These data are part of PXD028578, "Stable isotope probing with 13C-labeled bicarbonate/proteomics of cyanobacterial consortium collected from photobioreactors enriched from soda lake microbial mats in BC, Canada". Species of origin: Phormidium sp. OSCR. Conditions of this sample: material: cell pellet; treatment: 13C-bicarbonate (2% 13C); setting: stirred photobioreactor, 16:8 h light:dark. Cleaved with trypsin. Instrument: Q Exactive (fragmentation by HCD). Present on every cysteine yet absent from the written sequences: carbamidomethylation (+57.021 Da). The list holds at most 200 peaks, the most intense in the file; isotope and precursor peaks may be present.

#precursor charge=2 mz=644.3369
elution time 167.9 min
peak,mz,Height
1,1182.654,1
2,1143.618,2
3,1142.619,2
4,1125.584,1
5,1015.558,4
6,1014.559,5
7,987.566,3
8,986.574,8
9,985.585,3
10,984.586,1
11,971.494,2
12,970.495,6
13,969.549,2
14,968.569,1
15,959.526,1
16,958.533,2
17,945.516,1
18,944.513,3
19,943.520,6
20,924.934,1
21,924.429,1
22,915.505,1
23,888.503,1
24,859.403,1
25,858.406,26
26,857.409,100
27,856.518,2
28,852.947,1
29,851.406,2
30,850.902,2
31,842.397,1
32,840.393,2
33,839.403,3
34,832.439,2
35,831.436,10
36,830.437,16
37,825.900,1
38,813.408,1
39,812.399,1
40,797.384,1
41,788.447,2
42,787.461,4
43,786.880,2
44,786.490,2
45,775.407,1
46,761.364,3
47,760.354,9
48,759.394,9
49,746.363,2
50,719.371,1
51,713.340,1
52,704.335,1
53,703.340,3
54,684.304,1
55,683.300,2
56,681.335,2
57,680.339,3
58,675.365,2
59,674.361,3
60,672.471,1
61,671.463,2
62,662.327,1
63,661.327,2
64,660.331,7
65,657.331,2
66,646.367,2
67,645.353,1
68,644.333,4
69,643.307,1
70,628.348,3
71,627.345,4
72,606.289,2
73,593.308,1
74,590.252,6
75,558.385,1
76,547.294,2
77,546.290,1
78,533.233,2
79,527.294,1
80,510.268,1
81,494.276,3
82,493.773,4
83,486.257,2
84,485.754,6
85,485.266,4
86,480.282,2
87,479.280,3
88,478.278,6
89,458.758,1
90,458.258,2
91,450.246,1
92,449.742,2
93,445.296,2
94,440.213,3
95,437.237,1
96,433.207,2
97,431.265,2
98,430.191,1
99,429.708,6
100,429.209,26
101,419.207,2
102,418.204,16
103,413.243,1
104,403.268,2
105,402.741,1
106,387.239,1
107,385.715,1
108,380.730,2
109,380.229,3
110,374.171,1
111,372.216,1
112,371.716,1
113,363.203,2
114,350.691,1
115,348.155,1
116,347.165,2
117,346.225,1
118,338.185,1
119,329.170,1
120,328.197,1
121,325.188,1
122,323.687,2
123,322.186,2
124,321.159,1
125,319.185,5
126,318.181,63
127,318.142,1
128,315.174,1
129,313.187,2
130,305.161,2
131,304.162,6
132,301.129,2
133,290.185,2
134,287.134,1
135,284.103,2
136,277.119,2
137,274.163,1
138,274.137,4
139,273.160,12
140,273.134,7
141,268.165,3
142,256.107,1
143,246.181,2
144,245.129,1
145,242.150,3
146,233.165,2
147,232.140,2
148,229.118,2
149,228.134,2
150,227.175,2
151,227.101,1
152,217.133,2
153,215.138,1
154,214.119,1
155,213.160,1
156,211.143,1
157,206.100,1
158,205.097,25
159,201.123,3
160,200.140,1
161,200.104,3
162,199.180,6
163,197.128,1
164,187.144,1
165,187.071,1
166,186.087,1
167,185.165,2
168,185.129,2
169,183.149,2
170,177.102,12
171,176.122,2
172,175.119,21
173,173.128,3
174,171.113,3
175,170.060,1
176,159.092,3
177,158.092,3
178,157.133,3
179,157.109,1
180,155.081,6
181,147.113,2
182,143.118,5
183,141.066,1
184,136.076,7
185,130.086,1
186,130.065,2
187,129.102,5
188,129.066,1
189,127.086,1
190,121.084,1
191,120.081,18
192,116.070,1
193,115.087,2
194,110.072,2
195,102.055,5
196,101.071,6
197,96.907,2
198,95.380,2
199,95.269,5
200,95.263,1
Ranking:
* GFILPGLGDAGDR (0.99)
Modifications: none
Matched intensity: 56%
Measured neutral mass: 1286.659 Da
Residues whose order the peaks leave open: G1-F2, G11-D12
Explained peaks:
175.119  y(1)
347.165  y(3)
418.204  y(4)
533.233  y(5)
590.252  y(6)
703.340  y(7)
760.354  y(8)
857.409  y(9)
429.209  y(9)(2+)
970.495  y(10)
485.754  y(10)(2+)
205.097  b(2)
318.181  b(3)
431.265  b(4)
157.109  y(1)-H2O
158.092  y(1)-NH3
839.403  y(9)-H2O
177.102  a(2)
290.185  a(3)
403.268  a(4)
644.333  parent(2+)
101.071  int(AG-CO)
127.086  int(PG-CO)
129.066  int(AG)
143.118  int(GL-CO)
155.081  int(PG)
171.113  int(GL)
183.149  int(LP-CO)
187.071  int(DA)
199.180  int(IL-CO)
211.143  int(LP)
227.175  int(IL)
228.134  int(GLG)
268.165  int(LPG)
325.188  int(PGLG)
440.213  int(PGLGD)
120.081  imm F
121.084  imm F 13C
176.122  y(1) 13C
206.100  b(2) 13C
319.185  b(3) 13C
419.207  y(4) 13C
429.708  y(9)(2+) 13C
486.257  y(10)(2+) 13C
761.364  y(8) 13C
858.406  y(9) 13C
859.403  y(9) 13C2
971.494  y(10) 13C